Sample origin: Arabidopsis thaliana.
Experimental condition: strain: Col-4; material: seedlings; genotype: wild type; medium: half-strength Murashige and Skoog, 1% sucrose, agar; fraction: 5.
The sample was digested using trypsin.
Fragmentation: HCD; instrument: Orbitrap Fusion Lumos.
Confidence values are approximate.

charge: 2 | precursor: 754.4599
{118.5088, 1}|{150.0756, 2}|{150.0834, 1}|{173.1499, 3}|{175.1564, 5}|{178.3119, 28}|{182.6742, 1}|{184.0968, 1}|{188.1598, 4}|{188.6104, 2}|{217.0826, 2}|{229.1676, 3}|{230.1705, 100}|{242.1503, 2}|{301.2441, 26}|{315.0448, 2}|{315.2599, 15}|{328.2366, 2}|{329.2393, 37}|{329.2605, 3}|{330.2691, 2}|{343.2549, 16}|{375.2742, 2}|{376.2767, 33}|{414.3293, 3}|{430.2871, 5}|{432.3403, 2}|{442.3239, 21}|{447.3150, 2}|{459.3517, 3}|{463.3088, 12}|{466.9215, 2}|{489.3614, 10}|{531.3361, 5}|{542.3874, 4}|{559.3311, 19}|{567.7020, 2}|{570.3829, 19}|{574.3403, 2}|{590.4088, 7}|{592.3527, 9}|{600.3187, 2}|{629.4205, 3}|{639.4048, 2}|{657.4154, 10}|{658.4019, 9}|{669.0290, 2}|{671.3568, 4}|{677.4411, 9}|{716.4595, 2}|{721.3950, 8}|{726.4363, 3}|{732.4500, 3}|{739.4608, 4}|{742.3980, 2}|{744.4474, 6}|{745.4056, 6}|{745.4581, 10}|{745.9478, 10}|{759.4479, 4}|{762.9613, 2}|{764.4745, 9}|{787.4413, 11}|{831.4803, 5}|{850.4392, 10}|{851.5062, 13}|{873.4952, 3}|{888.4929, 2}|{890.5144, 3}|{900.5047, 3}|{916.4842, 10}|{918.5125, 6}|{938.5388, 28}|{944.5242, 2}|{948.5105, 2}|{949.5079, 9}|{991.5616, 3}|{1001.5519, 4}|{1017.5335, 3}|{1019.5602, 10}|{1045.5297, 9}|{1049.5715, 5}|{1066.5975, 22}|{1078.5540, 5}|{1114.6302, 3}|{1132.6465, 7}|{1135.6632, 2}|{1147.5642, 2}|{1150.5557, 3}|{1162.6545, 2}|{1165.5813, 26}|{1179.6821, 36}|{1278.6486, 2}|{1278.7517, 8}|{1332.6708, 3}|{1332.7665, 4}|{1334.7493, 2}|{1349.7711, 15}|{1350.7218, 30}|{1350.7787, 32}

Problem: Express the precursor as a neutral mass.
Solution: It comes to 1506.905 Da, via (m/z − 1.00728) × 2.

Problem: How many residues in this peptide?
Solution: It has 10 residues.

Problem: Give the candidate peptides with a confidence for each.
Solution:
  [+229.1629]-VLQSSSSTLK[+229.1629]: 99%

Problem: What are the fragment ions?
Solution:
| m/z | ion |
|---|---|
| 376.28 | y1 |
| 489.36 | y2 |
| 590.41 | y3 |
| 677.44 | y4 |
| 764.47 | y5 |
| 851.51 | y6 |
| 938.54 | y7 |
| 1066.60 | y8 |
| 1179.68 | y9 |
| 329.24 | b1 |
| 442.32 | b2 |
| 570.38 | b3 |
| 657.42 | b4 |
| 744.45 | b5 |
| 831.48 | b6 |
| 918.51 | b7 |
| 1019.56 | b8 |
| 1132.65 | b9 |
| 1049.57 | y8-NH3 |
| 1162.65 | y9-NH3 |
| 639.40 | b4-H2O |
| 726.44 | b5-H2O |
| 900.50 | b7-H2O |
| 1001.55 | b8-H2O |
| 1114.63 | b9-H2O |
| 301.24 | a1 |
| 414.33 | a2 |
| 542.39 | a3 |
| 629.42 | a4 |
| 890.51 | a7 |
| 991.56 | a8 |
| 745.46 | precursor-H2O++ |
| 745.95 | precursor-NH3++ |
| 242.15 | internal-LQ |
| 230.17 | intact tag |
Another precursor seems to contribute: [+229.1629]-ISEVEEESK[+229.1629] (2+), giving b2 430.29, y2 463.31, b3 559.33, y3 592.35, b4 658.40, y4 721.40, b5 787.44, y5 850.44, b6 916.48, y6 949.51, b7 1045.53, y7 1078.55, y8 1165.58